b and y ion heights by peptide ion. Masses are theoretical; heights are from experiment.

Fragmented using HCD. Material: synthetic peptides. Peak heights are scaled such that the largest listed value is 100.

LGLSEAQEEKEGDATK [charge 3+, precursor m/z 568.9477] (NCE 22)
147.113 ... 2 [y1+]
171.113 ... 19 [b2+]
284.197 ... 12 [b3+]
319.198 ... 3 [y3+]
371.229 ... 4 [b4+]
374.695 ... 1 [y7++]
439.217 ... 2 [y8++]
491.246 ... 1 [y5+]
500.271 ... 2 [b5+]
503.738 ... 2 [y9++]
543.277 ... 1 [b10++]
567.767 ... 4 [y10++]
603.286 ... 19 [y11++]
620.289 ... 1 [y6+]
667.807 ... 24 [y12++]
693.823 ... 2 [b13++]
711.323 ... 100 [y13++]
729.341 ... 1 [b14++]
767.865 ... 49 [y14++]
779.865 ... 1 [b15++]
796.376 ... 86 [y15++]

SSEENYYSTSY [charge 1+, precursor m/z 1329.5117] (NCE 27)
269.113 ... 4 [y2+]
304.114 ... 2 [b3+]
370.161 ... 6 [y3+]
433.157 ... 10 [b4+]
457.193 ... 6 [y4+]
547.199 ... 22 [b5+]
620.256 ... 20 [y5+]
710.263 ... 100 [b6+]
783.320 ... 15 [y6+]
873.326 ... 67 [b7+]
897.362 ... 8 [y7+]
960.358 ... 28 [b8+]
1061.406 ... 18 [b9+]
1148.438 ... 12 [b10+]
1155.448 ... 2 [y9+]

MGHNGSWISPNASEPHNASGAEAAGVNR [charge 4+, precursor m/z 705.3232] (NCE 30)
175.119 ... 10 [y1+]
289.162 ... 6 [y2+]
326.128 ... 5 [b3+]
385.656 ... 4 [b7++]
388.230 ... 3 [y3+]
440.171 ... 9 [b4+]
445.252 ... 45 [y4+]
485.714 ... 11 [b9++]
516.289 ... 43 [y5+]
584.225 ... 13 [b6+]
587.326 ... 28 [y6+]
616.958 ... 48 [y19+++]
627.303 ... 13 [y13++]
645.968 ... 10 [y20+++]
675.829 ... 59 [y14++]
716.369 ... 18 [y7+]
770.304 ... 54 [b7+]
783.866 ... 28 [y16++]
787.406 ... 3 [y8+]
819.385 ... 23 [y17++]
844.427 ... 16 [y9+]
876.406 ... 31 [y18++]
883.388 ... 28 [b8+]
924.933 ... 100 [y19++]
931.459 ... 24 [y10+]
944.413 ... 3 [b18++]
968.449 ... 34 [y20++]
970.420 ... 30 [b9+]
1002.496 ... 15 [y11+]
1051.958 ... 4 [b21++]
1116.539 ... 24 [y12+]
1350.651 ... 21 [y14+]

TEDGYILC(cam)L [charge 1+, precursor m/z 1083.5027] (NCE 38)
231.098 ... 95 [b2+]
292.133 ... 100 [y2+]
346.124 ... 70 [b3+]
403.146 ... 72 [b4+]
566.209 ... 24 [b5+]

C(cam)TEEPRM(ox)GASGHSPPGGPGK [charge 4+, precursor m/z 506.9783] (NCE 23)
147.113 ... 1 [y1+]
262.086 ... 19 [b2+]
305.171 ... 53 [y7++]
348.687 ... 9 [y8++]
391.128 ... 5 [b3+]
417.217 ... 2 [y9++]
443.849 ... 26 [b12+++]
472.859 ... 43 [b13+++]
502.581 ... 100 [y16+++]
505.210 ... 2 [b14+++]
512.283 ... 17 [y6+]
520.171 ... 16 [b4+]
545.595 ... 17 [y17+++]
575.575 ... 2 [b17+++]
588.609 ... 82 [y18+++]
596.740 ... 2 [b11++]
609.336 ... 43 [y7+]
622.292 ... 31 [y19+++]
626.933 ... 1 [b19+++]
665.269 ... 13 [b12++]
696.367 ... 16 [y8+]
708.785 ... 22 [b13++]
862.859 ... 1 [b17++]

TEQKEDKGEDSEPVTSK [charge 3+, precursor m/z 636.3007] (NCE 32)
147.113 ... 36 [y1+]
231.098 ... 67 [b2+]
234.145 ... 54 [y2+]
335.193 ... 59 [y3+]
523.243 ... 27 [b9++]
531.314 ... 100 [y5+]
580.757 ... 22 [b10++]
588.791 ... 22 [y11++]
646.304 ... 27 [y12++]
660.356 ... 17 [y6+]
688.794 ... 48 [b12++]
710.826 ... 23 [y13++]
737.321 ... 15 [b13++]
747.388 ... 49 [y7+]
774.873 ... 67 [y14++]
786.855 ... 26 [b14++]
838.902 ... 52 [y15++]
862.415 ... 40 [y8+]
1048.479 ... 43 [y10+]

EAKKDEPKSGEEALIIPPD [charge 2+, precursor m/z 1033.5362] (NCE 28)
231.098 ... 12 [y2+]
328.150 ... 100 [y3+]
441.234 ... 4 [y4+]
572.304 ... 1 [b5+]
700.339 ... 1 [b13++]
701.346 ... 2 [b6+]
747.888 ... 3 [y14++]
756.881 ... 11 [b14++]
805.401 ... 1 [y15++]
813.423 ... 20 [b15++]
869.965 ... 22 [b16++]
918.491 ... 4 [b17++]
1328.633 ... 1 [b12+]
1512.754 ... 1 [b14+]
1625.838 ... 4 [b15+]
1738.922 ... 23 [b16+]

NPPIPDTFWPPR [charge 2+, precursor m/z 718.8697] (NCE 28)
175.119 ... 1 [y1+]
212.103 ... 16 [b2+]
272.172 ... 2 [y2+]
309.156 ... 14 [b3+]
369.224 ... 26 [y3+]
422.240 ... 19 [b4+]
508.253 ... 22 [y8++]
519.293 ... 1 [b5+]
555.304 ... 5 [y4+]
564.795 ... 1 [y9++]
613.322 ... 7 [y10++]
634.320 ... 1 [b6+]
661.848 ... 93 [y11++]
803.420 ... 10 [y6+]
882.436 ... 1 [b8+]
918.447 ... 2 [y7+]
1015.500 ... 100 [y8+]
1068.515 ... 3 [b9+]
1128.584 ... 8 [y9+]
1225.636 ... 60 [y10+]